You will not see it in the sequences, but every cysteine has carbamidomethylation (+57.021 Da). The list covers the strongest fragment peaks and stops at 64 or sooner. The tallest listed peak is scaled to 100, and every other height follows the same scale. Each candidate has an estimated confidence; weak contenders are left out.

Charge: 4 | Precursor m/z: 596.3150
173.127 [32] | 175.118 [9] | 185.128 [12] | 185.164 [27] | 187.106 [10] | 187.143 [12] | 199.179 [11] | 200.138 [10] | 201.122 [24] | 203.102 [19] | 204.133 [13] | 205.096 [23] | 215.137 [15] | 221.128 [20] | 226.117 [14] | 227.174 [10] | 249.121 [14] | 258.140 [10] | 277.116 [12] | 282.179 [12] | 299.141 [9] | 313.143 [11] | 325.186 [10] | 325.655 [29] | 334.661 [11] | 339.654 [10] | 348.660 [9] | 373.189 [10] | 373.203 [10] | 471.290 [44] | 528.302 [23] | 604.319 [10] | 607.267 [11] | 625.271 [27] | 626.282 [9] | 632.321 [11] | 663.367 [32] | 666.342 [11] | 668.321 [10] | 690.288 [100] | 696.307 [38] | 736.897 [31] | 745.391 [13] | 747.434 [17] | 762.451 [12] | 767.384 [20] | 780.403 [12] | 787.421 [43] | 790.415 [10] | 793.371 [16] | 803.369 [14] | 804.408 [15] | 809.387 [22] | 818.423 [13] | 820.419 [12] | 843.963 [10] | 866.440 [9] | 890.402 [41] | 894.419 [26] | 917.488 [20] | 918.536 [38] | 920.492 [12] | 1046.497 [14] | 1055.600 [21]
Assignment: GRYM(ox)TALTFGNVHGVYKPGAVK
How sure: 0.90
Chemical formula: C108H168N30O29S | Calculated mass: 2381.2314 Da | Precursor mass error: -0.2 ppm | Explained intensity: 36% | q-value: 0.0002 | Measured neutral mass: 2381.231 Da | Order not shown by the fragments: G1-T5, G10-V12, G14-V15, Y16-K17, P18-K22
Fragment annotation: 226.12 int PGA, 313.14 b5++, 325.19 int PGAV, 339.65 b6-H2O++, 348.66 b6++, 471.29 y5, 528.30 y10++, 607.27 b5-H2O, 625.27 b5, 663.37 y13++, 696.31 b6, 736.90 y14++, 745.39 b7-CH4SO, 762.45 y7, 787.42 y15++, 809.39 b7, 843.96 y16++, 918.54 y9, 1055.60 y10
Further peaks fit a co-eluting peptide: FGVSIPDEDSK, charge 2, m/z 597.29; its peaks: 205.10 b2, 690.29 y6, 803.37 y7, 890.40 y8, 1046.50 y10

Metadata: Recorded for this sample: organism: Homo sapiens; material: dental calculus (archaeological). Peptides were produced with trypsin as the protease. The spectra come from Q Exactive Plus, and fragmentation was by HCD.